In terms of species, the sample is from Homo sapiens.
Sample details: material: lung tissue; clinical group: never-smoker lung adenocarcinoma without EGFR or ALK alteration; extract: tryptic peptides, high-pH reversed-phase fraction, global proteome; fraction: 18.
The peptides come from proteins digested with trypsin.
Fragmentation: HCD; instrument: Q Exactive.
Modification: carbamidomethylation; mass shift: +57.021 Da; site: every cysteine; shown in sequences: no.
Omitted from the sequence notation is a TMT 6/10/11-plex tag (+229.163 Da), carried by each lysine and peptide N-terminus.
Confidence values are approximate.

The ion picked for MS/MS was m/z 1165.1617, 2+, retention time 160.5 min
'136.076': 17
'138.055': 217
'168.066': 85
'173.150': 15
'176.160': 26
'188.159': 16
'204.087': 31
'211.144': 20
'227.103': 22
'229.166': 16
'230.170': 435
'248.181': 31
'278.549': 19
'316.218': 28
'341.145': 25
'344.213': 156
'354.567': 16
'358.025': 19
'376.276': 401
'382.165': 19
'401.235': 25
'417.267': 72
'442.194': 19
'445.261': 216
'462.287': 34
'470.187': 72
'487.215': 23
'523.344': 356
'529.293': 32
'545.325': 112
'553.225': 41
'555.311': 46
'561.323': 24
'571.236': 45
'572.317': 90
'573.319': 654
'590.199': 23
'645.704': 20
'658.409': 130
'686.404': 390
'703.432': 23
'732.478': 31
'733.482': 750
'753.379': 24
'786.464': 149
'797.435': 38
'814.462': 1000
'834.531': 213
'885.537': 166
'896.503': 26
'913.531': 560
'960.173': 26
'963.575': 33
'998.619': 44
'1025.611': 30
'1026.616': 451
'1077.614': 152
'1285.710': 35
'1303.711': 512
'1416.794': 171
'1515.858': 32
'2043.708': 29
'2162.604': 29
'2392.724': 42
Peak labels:
211.144	int(LP)
227.103	int(PE)
230.170	tag ion
316.218	a1
341.145	int(PEGG)
344.213	b1
376.276	y1
417.267	a2
445.261	b2
470.187	int(PEGGE)
523.344	y2
545.325	a3
555.311	b3-H2O
571.236	int(PEGGET)
573.319	b3
658.409	a4
686.404	b4
733.482	y4
786.464	a5
797.435	b5-NH3
814.462	b5
834.531	y5
885.537	a6
896.503	b6-NH3
913.531	b6
963.575	y6
998.619	a7
1026.616	b7
1077.614	y8
1285.710	y10-H2O
1303.711	y10
1416.794	y11
1515.858	y12
Hits:
  NTQIQVLPEGGETPIFK, almost certain
Mods: only the fixed ones | Precursor error: -0.3 ppm | Backbone bonds with an ion: 13 of 16 | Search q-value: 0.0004 | From protein: Scinderin (SCIN, Q9Y6U3) | Residues: 325-341 | Measured neutral mass: 2328.309 Da